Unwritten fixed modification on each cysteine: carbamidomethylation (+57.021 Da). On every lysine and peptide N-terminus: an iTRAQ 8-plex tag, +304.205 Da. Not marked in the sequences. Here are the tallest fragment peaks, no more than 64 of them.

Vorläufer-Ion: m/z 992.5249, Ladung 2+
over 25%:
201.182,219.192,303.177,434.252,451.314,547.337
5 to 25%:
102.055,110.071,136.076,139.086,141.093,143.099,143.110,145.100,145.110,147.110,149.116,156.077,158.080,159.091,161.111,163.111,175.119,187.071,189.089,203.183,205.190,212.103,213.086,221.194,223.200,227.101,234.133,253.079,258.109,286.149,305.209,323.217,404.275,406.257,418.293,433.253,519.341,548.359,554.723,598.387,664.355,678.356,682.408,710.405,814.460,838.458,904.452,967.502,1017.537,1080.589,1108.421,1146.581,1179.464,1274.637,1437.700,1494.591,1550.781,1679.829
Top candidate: ELYQELPELFDQR
P(correct): 99%
PTMs: only the fixed ones; Chemical formula: C83[13C]7H138N21[15N]O28; Calculated mass: 1983.0256 Da; Error: +4.9 ppm; Matched intensity: 49%; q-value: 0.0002; Order not shown by the fragments: P7-E8, L9-D11
Fragment matches: y1 at 175.119; y2 at 303.177; y5 at 678.356; y7 at 904.452; y8 at 1017.537; y9 at 1146.581; y10 at 1274.637; y11 at 1437.700; y12 at 1550.781; b1 at 434.252; b2 at 547.337; b3 at 710.405; b4 at 838.458; b5 at 967.502; b6 at 1080.589; y2-NH3 at 286.149; a1 at 406.257; a2 at 519.341; a3 at 682.408; int PE at 227.101; int QE at 258.109; immonium E at 102.055; immonium Y at 136.076

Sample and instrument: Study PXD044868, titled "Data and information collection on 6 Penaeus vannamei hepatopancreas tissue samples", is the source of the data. Source species: Penaeus vannamei. The protein sample was treated with trypsin for digestion. The instrument was Q Exactive HF.